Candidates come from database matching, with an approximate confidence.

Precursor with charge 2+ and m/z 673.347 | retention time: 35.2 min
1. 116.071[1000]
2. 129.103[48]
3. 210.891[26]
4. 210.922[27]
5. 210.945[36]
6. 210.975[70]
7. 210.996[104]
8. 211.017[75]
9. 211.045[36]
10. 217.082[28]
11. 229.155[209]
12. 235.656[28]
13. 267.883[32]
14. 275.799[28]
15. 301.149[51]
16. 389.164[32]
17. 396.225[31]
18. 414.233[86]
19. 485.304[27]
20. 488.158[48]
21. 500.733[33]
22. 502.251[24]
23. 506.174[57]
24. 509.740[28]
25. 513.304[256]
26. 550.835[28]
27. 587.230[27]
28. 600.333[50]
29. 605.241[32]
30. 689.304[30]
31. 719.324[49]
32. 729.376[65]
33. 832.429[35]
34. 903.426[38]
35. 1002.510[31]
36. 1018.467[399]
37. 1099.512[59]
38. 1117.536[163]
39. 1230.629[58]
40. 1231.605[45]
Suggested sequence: DGKLVSESSDVLP
Certainty: very strong
Chemical formula: C57H96N14O23
Calculated monoisotopic mass: 1344.6773 Da
Intensity explained: 74%
Protein match: Keratin, type II cytoskeletal 8 (KRT8, P05787)
Measured neutral mass: 1344.679 Da
Cleavage: one end was not made by the enzyme
Labelled peaks: y1 at 116.071, int SE at 217.082, y2 at 229.155, b3 at 301.149, int SSDV at 389.164, b4-H2O at 396.225, b4 at 414.233, a5 at 485.304, b10-H2O^2 at 500.733, b10^2 at 509.740, b5 at 513.304, b6 at 600.333, b7 at 729.376, b9 at 903.426, b10 at 1018.467, b11-H2O at 1099.512, b11 at 1117.536, b12 at 1230.629

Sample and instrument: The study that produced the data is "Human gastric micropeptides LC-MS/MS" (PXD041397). This one is from Homo sapiens. Proteins were subjected to digestion with trypsin. The peptides were measured on Orbitrap Fusion Lumos.